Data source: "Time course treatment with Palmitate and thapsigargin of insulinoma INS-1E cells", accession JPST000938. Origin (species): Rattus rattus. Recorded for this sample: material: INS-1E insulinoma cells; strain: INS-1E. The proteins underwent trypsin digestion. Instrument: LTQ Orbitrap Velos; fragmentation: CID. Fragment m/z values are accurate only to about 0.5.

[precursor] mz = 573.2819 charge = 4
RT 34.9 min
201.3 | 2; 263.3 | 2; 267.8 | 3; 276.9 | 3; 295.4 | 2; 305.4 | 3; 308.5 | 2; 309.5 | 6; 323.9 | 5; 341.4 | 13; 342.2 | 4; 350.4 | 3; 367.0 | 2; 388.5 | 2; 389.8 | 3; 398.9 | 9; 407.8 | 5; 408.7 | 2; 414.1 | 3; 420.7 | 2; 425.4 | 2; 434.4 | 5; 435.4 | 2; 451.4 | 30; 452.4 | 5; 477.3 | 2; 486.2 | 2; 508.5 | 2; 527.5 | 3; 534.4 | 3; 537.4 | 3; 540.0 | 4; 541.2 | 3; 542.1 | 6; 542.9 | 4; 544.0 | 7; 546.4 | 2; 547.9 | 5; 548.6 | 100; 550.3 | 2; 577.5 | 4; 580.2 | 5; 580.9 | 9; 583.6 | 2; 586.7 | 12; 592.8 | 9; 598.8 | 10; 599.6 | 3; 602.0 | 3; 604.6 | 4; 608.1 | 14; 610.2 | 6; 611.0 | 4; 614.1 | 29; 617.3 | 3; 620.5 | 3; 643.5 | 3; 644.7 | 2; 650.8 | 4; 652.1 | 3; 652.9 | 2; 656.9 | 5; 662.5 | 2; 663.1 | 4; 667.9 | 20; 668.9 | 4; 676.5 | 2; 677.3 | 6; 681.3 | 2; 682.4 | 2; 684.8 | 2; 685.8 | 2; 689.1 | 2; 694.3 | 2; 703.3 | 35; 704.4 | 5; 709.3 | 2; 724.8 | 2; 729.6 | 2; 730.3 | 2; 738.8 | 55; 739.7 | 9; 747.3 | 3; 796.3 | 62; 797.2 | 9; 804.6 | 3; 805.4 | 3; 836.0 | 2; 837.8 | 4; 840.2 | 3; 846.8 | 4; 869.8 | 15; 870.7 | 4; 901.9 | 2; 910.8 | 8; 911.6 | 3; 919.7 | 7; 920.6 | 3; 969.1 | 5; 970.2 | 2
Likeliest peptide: (itraq8)-EDQYEHLDAADM(ox)TK(itraq8) (confidence 0.99)
Modifications: an iTRAQ 8-plex tag on the N-terminus, oxidation on M12 and an iTRAQ 8-plex tag on K14
Mass error: -2.6 ppm
Intensity explained: 33%
Measured neutral mass: 2289.098 Da
Order not shown by the fragments: E1-Q3, Y4-H6, L7-D8
Peak identities: 451.4 [y1], 452.4 [y1 iso1], 592.8 [y8²⁺], 667.9 [b8²⁺], 677.3 [b3], 703.3 [b9²⁺], 738.8 [b10²⁺], 796.3 [b11²⁺], 869.8 [b12²⁺]